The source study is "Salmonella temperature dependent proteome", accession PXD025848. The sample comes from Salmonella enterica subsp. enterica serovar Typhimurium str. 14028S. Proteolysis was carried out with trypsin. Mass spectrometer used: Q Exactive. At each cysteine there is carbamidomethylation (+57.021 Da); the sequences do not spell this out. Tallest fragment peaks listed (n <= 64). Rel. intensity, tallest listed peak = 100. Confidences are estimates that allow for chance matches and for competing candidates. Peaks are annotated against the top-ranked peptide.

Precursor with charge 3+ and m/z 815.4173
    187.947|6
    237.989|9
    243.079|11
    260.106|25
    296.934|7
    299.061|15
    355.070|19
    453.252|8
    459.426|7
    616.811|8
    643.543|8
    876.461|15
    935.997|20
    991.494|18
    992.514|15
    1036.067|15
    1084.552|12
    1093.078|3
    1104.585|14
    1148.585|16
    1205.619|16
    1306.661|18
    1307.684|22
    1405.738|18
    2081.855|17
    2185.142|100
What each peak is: 876.461: y8; 991.494: y9; 1104.585: y10; 1205.619: y11; 1306.661: y12; 1405.738: y13; 935.997: y17²⁺; 992.514: y18²⁺; 1036.067: y19²⁺; 2185.142: y20; 1093.078: y20²⁺; 260.106: b2; 1084.552: y20-NH3²⁺; 1148.585: y21-NH3²⁺; 243.079: b2-NH3
Sequences that fit:
1. MQNSLLNTHVTTIDGEVTTLEK, 0.90
Modified residues: none; Error: +1.5 ppm; Bonds covered: 10 of 21; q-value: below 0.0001; Neutral mass: 2443.230 Da; Residues the ladder does not order: M1-Q2, L6-H9, G15-K22